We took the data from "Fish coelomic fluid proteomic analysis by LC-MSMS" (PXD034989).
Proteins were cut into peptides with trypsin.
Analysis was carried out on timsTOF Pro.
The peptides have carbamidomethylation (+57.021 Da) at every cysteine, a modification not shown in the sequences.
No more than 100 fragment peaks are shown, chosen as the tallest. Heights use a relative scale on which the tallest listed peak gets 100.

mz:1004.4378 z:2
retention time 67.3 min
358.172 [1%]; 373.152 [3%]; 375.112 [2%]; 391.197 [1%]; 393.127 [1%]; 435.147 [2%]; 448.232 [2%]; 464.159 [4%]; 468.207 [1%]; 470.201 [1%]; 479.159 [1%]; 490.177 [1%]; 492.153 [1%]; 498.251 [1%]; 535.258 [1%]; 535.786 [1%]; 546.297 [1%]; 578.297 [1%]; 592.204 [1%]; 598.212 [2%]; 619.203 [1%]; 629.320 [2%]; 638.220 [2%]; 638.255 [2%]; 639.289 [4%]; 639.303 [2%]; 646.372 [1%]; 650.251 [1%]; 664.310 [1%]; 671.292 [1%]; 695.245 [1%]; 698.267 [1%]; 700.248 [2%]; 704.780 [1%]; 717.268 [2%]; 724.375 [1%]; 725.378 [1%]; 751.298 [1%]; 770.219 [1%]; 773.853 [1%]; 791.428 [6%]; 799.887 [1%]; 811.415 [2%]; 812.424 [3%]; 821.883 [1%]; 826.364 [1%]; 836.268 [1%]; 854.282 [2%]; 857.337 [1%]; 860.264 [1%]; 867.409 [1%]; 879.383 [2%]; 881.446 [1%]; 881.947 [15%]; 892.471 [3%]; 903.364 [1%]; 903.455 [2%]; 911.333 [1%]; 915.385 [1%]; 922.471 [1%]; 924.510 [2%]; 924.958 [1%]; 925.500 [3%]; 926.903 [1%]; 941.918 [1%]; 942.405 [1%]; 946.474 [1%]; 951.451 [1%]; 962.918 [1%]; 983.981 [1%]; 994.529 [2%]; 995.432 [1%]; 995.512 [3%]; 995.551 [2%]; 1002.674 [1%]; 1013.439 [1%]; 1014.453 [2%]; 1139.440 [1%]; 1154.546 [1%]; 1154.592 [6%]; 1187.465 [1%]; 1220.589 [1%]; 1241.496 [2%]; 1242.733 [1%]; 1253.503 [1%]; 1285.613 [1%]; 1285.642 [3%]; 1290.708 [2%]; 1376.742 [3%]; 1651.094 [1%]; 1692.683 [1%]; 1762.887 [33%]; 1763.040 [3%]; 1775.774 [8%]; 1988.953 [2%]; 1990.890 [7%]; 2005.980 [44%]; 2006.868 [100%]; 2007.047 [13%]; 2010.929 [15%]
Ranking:
1) MTCADGSMTELSYISVDK 90%
Molecular formula: C82H134N20O32S3; Calculated monoisotopic mass: 2006.8635 Da; Mass error: -1.2 ppm; Cleavages seen: 9 of 17; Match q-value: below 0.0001; Neutral mass: 2006.861 Da; Residues the ladder does not order: M1-T2, D5-S7, T9-E10, Y13-I14, S15-K18
Interpreted peaks: 448.23 y_4, 724.38 y_6, 811.42 y_7, 924.51 y_8, 1154.59 y_10, 1285.64 y_11, 1775.77 y_16, 393.13 b_3, 464.16 b_4, 854.28 b_8, 879.38 y_16-H2O 2+, 375.11 b_3-H2O, 836.27 b_8-H2O, 995.43 p-H2O 2+